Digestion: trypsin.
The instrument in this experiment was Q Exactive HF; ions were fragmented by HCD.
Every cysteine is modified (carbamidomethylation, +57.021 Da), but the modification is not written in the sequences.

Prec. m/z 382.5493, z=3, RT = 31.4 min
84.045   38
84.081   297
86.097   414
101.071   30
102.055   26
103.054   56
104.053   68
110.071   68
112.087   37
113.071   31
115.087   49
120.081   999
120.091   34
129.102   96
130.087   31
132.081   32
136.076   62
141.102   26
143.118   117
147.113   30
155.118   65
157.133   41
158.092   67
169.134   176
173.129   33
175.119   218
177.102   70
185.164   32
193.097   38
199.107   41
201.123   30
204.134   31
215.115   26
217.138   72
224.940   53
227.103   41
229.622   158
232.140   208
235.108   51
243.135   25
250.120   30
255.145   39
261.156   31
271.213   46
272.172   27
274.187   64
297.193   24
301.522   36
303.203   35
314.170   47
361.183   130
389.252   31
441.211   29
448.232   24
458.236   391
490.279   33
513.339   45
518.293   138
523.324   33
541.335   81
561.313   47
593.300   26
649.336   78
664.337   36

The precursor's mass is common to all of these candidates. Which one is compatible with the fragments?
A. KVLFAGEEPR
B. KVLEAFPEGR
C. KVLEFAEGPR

Result: B, KVLEAFPEGR. In terms of matched b and y ions, the counts are 2 for A, 6 for B and 4 for C.

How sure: confident, 99%
Ion assignments:
- 175.119: y1+
- 232.140: y2+
- 361.183: y3+
- 458.236: y4+
- 229.622: y4++
- 541.335: b5+
- 158.092: y1-NH3+
- 215.115: y2-NH3+
- 441.211: y4-NH3+
- 523.324: b5-H2O+
- 513.339: a5+
- 199.107: internal PE-CO
- 227.103: internal PE
- 243.135: internal LE
- 314.170: internal LEA
- 84.045: imm. E-H2O
- 84.081: imm. K-NH3
- 86.097: imm. L/I
- 102.055: imm. E
- 112.087: imm. R-NH3
- 120.081: imm. F